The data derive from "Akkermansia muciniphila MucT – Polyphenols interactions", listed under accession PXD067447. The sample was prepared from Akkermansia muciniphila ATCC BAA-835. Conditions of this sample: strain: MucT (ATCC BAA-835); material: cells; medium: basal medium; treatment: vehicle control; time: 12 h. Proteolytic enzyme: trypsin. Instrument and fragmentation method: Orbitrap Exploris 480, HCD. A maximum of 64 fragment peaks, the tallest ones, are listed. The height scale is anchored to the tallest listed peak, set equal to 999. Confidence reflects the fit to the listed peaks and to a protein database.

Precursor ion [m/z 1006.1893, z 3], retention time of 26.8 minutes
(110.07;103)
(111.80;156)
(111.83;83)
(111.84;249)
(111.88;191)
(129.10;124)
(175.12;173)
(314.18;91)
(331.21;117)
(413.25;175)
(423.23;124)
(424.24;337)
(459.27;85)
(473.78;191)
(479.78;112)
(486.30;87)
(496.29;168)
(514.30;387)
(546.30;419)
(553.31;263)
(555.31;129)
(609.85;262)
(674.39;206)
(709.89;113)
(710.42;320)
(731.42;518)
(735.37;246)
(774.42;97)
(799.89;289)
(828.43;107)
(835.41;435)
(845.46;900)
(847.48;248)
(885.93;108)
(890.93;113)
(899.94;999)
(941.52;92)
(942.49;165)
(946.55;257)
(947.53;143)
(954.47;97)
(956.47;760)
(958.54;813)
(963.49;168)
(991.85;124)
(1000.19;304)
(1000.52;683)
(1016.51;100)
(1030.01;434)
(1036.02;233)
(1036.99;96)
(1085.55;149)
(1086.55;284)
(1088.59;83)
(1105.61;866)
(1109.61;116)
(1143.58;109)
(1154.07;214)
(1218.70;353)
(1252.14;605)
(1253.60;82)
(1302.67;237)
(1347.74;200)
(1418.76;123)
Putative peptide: KGQVTPVHVYTSGDEAELFLNGKSQGVR
Chance of being right: 99%
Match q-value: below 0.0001; Source protein: Glycoside hydrolase family 2 sugar binding (Amuc_0290, B2UMS6); Measured neutral mass: 3015.546 Da
Matched peaks: 899.94 -> b17^2+, 845.46 -> y8, 1105.61 -> y10, 958.54 -> y9, 956.47 -> b18^2+, 1000.52 -> prec-NH3^3+, 1252.14 -> y23^2+, 731.42 -> y7, 835.41 -> b16^2+, 1030.01 -> b19^2+, 546.30 -> y5, 514.30 -> b5, 1218.70 -> y11, 424.24 -> b8^2+, 710.42 -> b7, 1000.19 -> prec-H2O^3+, 799.89 -> b15^2+, 1086.55 -> b20^2+, 553.31 -> y10^2+, 609.85 -> y11^2+, 946.55 -> b9, 847.48 -> b8, 735.37 -> b14^2+, 1302.67 -> y24^2+, 1036.02 -> y19^2+, 1154.07 -> y21^2+, 1347.74 -> y12, 473.78 -> b9^2+, 413.25 -> b4, 175.12 -> y1, 496.29 -> b5-H2O, 963.49 -> y27^3+, 1085.55 -> y20^2+, 555.31 -> b10^2+, 423.23 -> y8^2+, 331.21 -> y3, 1109.61 -> b10, 709.89 -> y13^2+, 890.93 -> b17-H2O^2+, 479.78 -> y9^2+, 1143.58 -> b21^2+, 828.43 -> y8-NH3, 110.07 -> immonium H, 774.42 -> y14^2+, 954.47 -> y18^2+, 941.52 -> y9-NH3, 314.18 -> b3, 486.30 -> a5, 459.27 -> y4, 1088.59 -> y10-NH3